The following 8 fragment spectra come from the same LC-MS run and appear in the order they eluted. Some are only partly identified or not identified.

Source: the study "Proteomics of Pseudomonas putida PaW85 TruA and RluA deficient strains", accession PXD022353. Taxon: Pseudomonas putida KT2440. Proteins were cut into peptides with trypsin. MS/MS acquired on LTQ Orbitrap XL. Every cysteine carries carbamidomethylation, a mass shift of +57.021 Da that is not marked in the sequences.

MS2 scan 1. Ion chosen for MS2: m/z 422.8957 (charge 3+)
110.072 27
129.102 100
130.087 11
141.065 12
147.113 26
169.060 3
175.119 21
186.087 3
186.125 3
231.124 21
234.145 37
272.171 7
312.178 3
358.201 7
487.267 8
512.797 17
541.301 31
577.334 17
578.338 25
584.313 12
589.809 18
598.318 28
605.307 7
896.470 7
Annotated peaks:
y1	147.113
y2	234.145
y5	605.307
y7	896.470
y9++	541.301
y10++	598.318
b2	186.087
y1-H2O	129.102
y1-NH3	130.087
y6-H2O++	358.201
y10-NH3++	589.809
b2-NH3	169.060
int(GK)	186.125
Candidate peptides:
  ANGKYKEIESK, very strong
Precursor mass error: +2.9 ppm
From protein: Lysine / arginine / ornithine ABC transporter-periplasmic binding protein (argT, Q88EH7)
Position in protein: 239-249

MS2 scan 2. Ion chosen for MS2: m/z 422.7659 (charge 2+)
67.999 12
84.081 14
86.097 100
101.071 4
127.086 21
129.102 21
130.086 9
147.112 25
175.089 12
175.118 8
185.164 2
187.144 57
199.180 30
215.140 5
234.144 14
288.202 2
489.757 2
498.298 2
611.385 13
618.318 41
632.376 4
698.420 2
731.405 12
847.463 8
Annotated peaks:
y1	147.112
y2	234.144
b4	498.298
b5	611.385
b6	698.420
y1-H2O	129.102
y1-NH3	130.086
K-NH3 immonium	84.081
L/I immonium	86.097
Candidate peptides:
  LRDLLSK, weak

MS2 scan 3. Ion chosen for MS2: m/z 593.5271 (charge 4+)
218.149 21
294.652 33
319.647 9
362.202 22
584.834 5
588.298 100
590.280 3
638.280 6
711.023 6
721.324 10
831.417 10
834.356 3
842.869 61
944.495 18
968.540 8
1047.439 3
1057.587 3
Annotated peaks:
y3	362.202
y5	588.298
y5++	294.652
b6++	319.647
b13++	721.324
b15++	842.869
b15-NH3++	834.356
Candidate peptides:
  KGDHAEPTTHFGYQDVPESQK, strong
Precursor mass error: -3.5 ppm
From protein: Ubiquinone/menaquinone biosynthesis C-methyltransferase UbiE (ubiE, Q88D17)
Position in protein: 6-26

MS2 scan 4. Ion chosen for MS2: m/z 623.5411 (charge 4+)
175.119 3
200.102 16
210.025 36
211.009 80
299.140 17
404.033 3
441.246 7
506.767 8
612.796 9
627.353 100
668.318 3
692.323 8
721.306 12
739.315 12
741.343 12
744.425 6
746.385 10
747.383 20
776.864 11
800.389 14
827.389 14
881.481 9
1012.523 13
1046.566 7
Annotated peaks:
y1	175.119
y5	692.323
y9++	612.796
y11++	741.343
y12++	776.864
y13++	827.389
b6	739.315
y10-NH3++	668.318
b6-H2O	721.306
Candidate peptides:
  WHQDATVTAEQYQQLHDQHR, strong
Precursor mass error: -2.9 ppm
From protein: 2-oxoadipate dioxygenase/decarboxylase (hglS, Q88CC1)
Position in protein: 192-211

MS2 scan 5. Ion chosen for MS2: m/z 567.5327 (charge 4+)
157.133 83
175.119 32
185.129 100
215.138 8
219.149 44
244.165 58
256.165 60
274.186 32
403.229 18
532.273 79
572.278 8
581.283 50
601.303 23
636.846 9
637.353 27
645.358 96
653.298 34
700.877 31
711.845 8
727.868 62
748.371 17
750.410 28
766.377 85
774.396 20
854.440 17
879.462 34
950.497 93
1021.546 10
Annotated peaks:
y1	175.119
y2	274.186
y3	403.229
y4	532.273
y5	645.358
y6	774.396
b10++	581.283
b12++	711.845
b10-H2O++	572.278
Candidate peptides:
  ESLTHHISQQFNAELEEVR, strong
Precursor mass error: +1.7 ppm

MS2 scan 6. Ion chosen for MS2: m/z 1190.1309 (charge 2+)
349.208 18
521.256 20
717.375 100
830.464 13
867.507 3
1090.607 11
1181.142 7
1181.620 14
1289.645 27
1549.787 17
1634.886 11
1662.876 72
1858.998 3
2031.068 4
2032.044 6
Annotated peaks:
y3	349.208
y5	521.256
y7	717.375
y8	830.464
y10	1090.607
b7	867.507
b11	1289.645
b13	1549.787
b14	1662.876
b16	1858.998
b18	2031.068
a14	1634.886
precursor-H2O++	1181.142
precursor-NH3++	1181.620
Candidate peptides:
  LRQENLLGSYDLFLPVGDTTK, strong
Precursor mass error: -0.4 ppm
From protein: Outer membrane protein H1 (oprH, Q88NM2)
Position in protein: 94-114

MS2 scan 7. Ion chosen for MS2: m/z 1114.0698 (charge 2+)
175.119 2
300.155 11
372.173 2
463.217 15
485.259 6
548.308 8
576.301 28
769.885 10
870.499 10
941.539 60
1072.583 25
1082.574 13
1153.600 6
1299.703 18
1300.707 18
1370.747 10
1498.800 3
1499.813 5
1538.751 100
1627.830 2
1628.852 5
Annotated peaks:
y1	175.119
y8	870.499
y10	1082.574
y14	1538.751
y14++	769.885
b3	300.155
b4	463.217
b5	576.301
a5	548.308
Candidate peptides:
  ADLYLIPNMNPDGAFLGHLR, strong
Precursor mass error: -0.2 ppm
From protein: Peptidase M14 domain-containing protein (PP_2364, Q88KC6)
Position in protein: 205-224
Likely co-fragmented peptide: ILEELEQANLMPASDAVLLR [z=2] - b4 485.259, y9 941.539, y10 1072.583, y12 1299.703, y13 1370.747, y14 1498.800

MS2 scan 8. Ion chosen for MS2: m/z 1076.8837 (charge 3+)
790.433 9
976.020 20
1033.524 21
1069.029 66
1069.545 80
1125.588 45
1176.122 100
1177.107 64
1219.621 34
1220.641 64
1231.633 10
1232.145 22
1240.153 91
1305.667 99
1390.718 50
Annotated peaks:
y16++	790.433
y19++	976.020
y20++	1033.524
y22++	1125.588
y23++	1176.122
y24++	1240.153
y25++	1305.667
y27++	1390.718
y24-NH3++	1231.633
y24-NH3++ M+1	1232.145
Candidate peptides:
  FATEGLMQTLADELEGVAPVRANSINPGATR, strong
Precursor mass error: +1.5 ppm
From protein: Oxidoreductase (yciK, Q88M12)
Position in protein: 171-201